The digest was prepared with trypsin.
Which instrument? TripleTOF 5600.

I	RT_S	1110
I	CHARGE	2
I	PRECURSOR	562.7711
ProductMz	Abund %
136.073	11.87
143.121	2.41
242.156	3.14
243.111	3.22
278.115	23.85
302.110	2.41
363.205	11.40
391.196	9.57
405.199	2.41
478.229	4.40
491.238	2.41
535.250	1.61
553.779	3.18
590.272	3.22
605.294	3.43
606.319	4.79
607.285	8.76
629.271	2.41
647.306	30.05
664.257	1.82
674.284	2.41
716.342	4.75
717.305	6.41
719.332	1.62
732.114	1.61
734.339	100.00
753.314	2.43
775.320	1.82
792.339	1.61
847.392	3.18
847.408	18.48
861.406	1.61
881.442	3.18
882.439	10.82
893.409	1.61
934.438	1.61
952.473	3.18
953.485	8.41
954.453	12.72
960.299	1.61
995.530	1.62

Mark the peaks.
647.306  y(6)
734.339  y(7)
278.115  b(3)
391.196  b(4)
478.229  b(5)
535.250  b(6)
792.339  b(8)
893.409  b(9)
716.342  y(7)-H2O
717.305  y(7)-NH3
775.320  b(8)-NH3
136.073  Imm-Y

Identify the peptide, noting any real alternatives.
GGYISGEQTGR
Estimated confidence: very strong

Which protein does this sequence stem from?
Peroxisomal acyl-coenzyme A oxidase 3 (Acox3, Q9EPL9), residues 610 to 620.

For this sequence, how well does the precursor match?
Theoretical m/z = 562.7702, thus error = +1.6 ppm.

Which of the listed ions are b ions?
b3, b4, b5, b6, b8 and b9.